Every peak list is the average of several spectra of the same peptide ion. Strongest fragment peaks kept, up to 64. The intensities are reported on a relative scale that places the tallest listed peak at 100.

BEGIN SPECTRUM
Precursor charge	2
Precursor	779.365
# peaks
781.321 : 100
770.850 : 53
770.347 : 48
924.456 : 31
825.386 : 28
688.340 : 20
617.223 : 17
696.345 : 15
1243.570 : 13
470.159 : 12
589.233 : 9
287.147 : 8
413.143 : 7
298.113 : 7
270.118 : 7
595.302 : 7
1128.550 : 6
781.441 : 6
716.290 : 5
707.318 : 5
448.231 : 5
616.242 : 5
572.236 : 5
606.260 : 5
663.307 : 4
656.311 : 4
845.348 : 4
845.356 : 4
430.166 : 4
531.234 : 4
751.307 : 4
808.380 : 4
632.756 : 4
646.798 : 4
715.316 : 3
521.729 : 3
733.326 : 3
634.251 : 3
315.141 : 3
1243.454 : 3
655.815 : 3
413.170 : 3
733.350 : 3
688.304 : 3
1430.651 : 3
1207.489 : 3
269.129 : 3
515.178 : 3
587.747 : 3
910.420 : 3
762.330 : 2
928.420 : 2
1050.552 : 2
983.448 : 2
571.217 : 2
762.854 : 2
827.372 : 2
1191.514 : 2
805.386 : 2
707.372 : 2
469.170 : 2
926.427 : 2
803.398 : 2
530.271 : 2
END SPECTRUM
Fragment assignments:
m/z 770.850: parent-NH3 2+
m/z 770.347: parent-H2O 2+
m/z 924.456: y8
m/z 825.386: y7
m/z 617.223: b5-NH3
m/z 696.345: y6
m/z 1243.570: y11
m/z 470.159: b4-NH3
m/z 287.147: a2
m/z 413.143: b3-NH3
m/z 298.113: b2-NH3
m/z 595.302: y5
m/z 1128.550: y10
m/z 716.290: b6-NH3
m/z 448.231: y4
m/z 616.242: b5-H2O
m/z 606.260: a5
m/z 845.348: b7-NH3
m/z 430.166: b3
m/z 715.316: y12 2+
m/z 733.326: b6
m/z 634.251: b5
m/z 315.141: b2
m/z 1207.489: b10-H2O
m/z 469.170: b4-H2O
Call: QWDGFVETFDVSK
Assignment confidence: 99%
Matched intensity: 55% | Stretches of unproven order: G4-F5, D10-K13

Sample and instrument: The sample material stems from Zea mays. The data were collected using CID fragmentation.